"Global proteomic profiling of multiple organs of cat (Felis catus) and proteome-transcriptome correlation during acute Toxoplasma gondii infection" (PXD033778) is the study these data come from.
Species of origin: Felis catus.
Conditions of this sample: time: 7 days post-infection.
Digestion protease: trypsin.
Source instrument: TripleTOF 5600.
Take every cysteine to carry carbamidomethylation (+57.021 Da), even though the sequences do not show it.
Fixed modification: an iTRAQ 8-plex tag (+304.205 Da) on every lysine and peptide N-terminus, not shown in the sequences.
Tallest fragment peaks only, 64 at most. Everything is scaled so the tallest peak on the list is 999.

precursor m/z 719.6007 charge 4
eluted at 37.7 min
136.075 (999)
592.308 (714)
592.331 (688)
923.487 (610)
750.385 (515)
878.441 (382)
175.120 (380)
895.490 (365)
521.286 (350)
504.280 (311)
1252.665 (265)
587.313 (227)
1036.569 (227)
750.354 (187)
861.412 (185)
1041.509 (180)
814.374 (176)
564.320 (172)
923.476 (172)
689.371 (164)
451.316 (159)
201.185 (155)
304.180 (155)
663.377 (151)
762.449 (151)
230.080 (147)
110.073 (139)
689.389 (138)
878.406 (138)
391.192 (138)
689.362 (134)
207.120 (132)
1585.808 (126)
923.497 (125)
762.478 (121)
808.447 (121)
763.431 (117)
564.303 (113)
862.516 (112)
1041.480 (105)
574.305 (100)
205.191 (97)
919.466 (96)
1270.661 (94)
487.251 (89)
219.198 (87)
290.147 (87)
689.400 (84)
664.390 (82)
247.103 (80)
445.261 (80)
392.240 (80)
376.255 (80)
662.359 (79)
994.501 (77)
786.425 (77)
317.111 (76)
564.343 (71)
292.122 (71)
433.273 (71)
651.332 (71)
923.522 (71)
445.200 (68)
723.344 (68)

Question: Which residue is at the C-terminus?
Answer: It is arginine (R).

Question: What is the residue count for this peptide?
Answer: 22 residues long.

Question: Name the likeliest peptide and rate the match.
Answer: SEAPPHIFSISDNAYQYM(ox)LTDR, probability 0.99

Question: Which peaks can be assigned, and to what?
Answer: 110.073 = H immonium, 136.075 = Y immonium, 175.120 = y1, 290.147 = y2, 317.111 = int SDN, 391.192 = y3, 392.240 = b1, 487.251 = y4-NH3, 504.280 = y4, 521.286 = b2, 564.320 = a3, 574.305 = b3-H2O, 587.313 = y5-CH4SO, 592.331 = b3, 689.371 = b4, 786.425 = b5, 814.374 = y6, 895.490 = a6, 923.487 = b6, 1036.569 = b7, 1252.665 = b9-H2O, 1270.661 = b9, 1585.808 = b12